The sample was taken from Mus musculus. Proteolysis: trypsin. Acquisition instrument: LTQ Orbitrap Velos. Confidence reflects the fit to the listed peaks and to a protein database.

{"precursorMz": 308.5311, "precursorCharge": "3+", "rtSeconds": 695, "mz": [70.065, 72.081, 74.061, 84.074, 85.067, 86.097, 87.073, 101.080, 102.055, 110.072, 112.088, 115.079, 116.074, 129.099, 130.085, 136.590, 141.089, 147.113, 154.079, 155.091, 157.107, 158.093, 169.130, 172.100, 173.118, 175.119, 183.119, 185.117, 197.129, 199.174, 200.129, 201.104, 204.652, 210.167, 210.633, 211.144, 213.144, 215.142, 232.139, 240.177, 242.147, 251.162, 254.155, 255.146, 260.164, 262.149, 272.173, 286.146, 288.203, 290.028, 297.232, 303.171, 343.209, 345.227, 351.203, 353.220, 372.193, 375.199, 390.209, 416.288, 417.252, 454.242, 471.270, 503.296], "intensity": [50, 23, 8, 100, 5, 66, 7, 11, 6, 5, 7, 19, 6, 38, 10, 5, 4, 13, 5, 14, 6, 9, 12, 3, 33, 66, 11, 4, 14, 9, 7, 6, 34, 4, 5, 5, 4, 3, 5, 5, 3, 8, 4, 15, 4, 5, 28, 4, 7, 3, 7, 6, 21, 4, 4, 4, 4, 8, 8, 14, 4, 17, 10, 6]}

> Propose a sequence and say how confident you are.
KKPVQAPR 99%

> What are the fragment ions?
70.065: imm(P), 72.081: imm(V), 112.088: imm(R-17), 136.590: y2^2+, 157.107: y1-18, 158.093: y1-17, 175.119: y1, 255.146: y2-17, 272.173: y2, 343.209: y3, 454.242: y4-17, 471.270: y4

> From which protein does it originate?
Solute carrier family 12 member 5 (Slc12a5, Q91V14), residues 112 to 119.

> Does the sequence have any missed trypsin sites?
The missed-cleavage count is 1, with no cut after K1.

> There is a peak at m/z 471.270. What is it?
The ion y4 accounts for m/z 471.270: the last 4 residues (QAPR), charge 1+.

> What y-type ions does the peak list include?
y1, y2, y3 and y4.